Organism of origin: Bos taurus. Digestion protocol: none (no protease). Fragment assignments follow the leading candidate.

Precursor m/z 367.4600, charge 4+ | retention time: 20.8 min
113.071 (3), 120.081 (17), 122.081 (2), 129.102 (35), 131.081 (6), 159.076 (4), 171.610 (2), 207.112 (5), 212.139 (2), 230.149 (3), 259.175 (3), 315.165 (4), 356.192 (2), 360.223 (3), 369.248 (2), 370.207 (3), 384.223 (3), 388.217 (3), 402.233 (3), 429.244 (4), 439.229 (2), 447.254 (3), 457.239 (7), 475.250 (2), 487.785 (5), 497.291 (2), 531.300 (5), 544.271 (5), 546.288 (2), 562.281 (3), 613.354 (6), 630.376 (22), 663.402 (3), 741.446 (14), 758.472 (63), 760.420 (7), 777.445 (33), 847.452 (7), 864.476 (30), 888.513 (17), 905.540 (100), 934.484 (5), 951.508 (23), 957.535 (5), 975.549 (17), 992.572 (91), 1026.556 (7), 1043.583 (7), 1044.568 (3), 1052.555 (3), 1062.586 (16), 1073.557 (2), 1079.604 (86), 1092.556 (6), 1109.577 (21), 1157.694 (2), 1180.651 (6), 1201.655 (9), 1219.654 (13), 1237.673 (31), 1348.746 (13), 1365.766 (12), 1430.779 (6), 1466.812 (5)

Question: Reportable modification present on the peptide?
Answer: None to report.

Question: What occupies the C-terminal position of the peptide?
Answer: The residue is lysine (K).

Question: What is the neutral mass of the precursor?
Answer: From (m/z − 1.00728) × 4 we get 1465.811 Da.

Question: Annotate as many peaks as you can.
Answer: 131.081 y2^2 +NK | 758.472 y6 | 905.540 y7 +F | 992.572 y8 +S | 1079.604 y9 +S | 1180.651 y10 +T | 1237.673 y11 +G | 1365.766 y12 +K | 230.149 b2 +TK | 388.217 b4 +GT | 475.250 b5 +S | 562.281 b6 +S | 129.102 y1-H2O | 741.446 y6-NH3 | 888.513 y7-NH3 | 975.549 y8-NH3 | 487.785 y8-H2O^2 | 1062.586 y9-NH3 | 531.300 y9-H2O^2 | 1219.654 y11-H2O | 1348.746 y12-NH3 | 212.139 b2-H2O | 370.207 b4-H2O | 457.239 b5-H2O | 544.271 b6-H2O | 259.175 a3 | 360.223 a4 | 447.254 a5 | 1466.812 parent | 159.076 int(GT) | 120.081 F immonium

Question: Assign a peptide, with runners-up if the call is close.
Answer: TKGTSSFGKRRNK (confidence 0.99)

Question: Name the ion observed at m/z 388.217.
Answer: The peak at m/z 388.217 belongs to b4, i.e. the first 4 residues (TKGT), charge 1+.

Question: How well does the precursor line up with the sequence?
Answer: Theoretical m/z = 367.4601, thus error = -0.3 ppm.

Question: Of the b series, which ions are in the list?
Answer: b2, b4, b5 and b6.